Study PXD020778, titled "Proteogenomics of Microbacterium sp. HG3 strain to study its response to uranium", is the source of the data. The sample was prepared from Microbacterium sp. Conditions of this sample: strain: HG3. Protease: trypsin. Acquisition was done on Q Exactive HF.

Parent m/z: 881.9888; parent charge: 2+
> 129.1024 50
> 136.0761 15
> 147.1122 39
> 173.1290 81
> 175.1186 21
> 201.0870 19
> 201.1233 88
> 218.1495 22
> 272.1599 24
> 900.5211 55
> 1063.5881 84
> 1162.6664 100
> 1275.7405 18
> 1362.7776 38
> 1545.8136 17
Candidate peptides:
1. SLAESIVYGALRGVEAK [tentative]
2. SIAESIVYGALRGVEAK [tentative]
Observed mass: 1761.963 Da
Identified fragments (best match): 147.1122: y1, 218.1495: y2, 900.5211: y9, 1063.5881: y10, 1162.6664: y11, 1275.7405: y12, 1362.7776: y13, 201.1233: b2, 272.1599: b3, 1545.8136: b15, 129.1024: y1-H2O, 173.1290: a2, 201.0870: internal AE, 136.0761: imm(Y)